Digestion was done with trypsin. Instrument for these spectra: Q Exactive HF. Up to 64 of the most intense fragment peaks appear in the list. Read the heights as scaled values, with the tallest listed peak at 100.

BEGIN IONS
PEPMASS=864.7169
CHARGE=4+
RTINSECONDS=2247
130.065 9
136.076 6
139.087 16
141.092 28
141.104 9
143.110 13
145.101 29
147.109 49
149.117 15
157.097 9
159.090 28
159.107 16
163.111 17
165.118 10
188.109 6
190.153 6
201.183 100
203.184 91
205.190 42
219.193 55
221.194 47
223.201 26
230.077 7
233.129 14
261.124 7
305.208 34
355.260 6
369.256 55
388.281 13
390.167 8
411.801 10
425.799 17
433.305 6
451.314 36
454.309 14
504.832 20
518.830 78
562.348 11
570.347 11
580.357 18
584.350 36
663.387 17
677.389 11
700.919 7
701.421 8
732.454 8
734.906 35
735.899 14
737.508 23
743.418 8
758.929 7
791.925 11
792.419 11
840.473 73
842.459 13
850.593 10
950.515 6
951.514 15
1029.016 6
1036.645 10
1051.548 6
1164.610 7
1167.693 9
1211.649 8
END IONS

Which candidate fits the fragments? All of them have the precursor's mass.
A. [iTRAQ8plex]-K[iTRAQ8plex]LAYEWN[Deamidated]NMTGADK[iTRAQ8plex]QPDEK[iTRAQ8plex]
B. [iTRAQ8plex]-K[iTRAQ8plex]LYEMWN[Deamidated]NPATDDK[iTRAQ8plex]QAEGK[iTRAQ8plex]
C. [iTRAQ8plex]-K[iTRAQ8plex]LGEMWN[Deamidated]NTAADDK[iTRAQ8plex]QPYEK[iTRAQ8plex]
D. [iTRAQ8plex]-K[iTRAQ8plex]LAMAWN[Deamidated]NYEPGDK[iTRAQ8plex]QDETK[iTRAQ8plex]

Result: C, [iTRAQ8plex]-K[iTRAQ8plex]LGEMWN[Deamidated]NTAADDK[iTRAQ8plex]QPYEK[iTRAQ8plex]. Matched ions (b and y): 7 for A, 5 for B, 17 for C and 5 for D.

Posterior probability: 0.90
Other contenders: [iTRAQ8plex]-K[iTRAQ8plex]LGEMWNN[Deamidated]TAADDK[iTRAQ8plex]QPYEK[iTRAQ8plex] (0.05)
Matched peaks for the leading candidate: b4 2+ 518.83, y4 840.47, b1 2+ 369.26, y1 451.31, b5 2+ 584.35, b7 2+ 734.91, whole tag 305.21, imm. W 159.09, b1 737.51, y2 580.36, b2 2+ 425.80, b3 2+ 454.31, b6 2+ 677.39, y2-H2O 562.35, b8 2+ 791.93, b4 1036.65, b2 850.59, b5 1167.69, y6 2+ iso1 701.42, y3 743.42, y6 2+ 700.92, y5-H2O 950.52, y1-H2O 433.31, imm. Y 136.08